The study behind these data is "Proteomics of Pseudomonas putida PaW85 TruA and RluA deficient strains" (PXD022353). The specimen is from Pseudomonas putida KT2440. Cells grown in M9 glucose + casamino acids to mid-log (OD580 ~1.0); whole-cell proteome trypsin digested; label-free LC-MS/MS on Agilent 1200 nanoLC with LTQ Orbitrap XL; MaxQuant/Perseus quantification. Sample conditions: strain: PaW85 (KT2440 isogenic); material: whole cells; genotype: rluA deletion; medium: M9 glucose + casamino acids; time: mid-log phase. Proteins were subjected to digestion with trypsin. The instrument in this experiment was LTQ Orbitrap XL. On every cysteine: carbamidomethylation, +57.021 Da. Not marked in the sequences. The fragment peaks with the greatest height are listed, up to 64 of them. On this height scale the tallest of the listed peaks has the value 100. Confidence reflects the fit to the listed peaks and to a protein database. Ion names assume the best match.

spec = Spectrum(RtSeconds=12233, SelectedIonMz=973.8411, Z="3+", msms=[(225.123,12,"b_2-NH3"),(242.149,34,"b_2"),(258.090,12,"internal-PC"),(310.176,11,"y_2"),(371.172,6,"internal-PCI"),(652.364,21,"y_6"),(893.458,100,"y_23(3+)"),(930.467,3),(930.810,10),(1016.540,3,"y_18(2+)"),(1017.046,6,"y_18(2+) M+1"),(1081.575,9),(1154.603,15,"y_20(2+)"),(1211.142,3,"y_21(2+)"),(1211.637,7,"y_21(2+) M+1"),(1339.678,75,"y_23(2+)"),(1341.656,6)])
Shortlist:
  LQPCIFEHVYLARPDSIIDGVSVYK, very likely
Formula: C134H207N33O38S; Precursor mass error: +0.5 ppm; Explained intensity: 92%; Backbone bonds with an ion: 6 of 24; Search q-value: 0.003; Protein's organism: Pseudomonas putida; Order taken from the database: L1-Q2, P3-C4, F6-E7, H8-D19, G20-V23, Y24-K25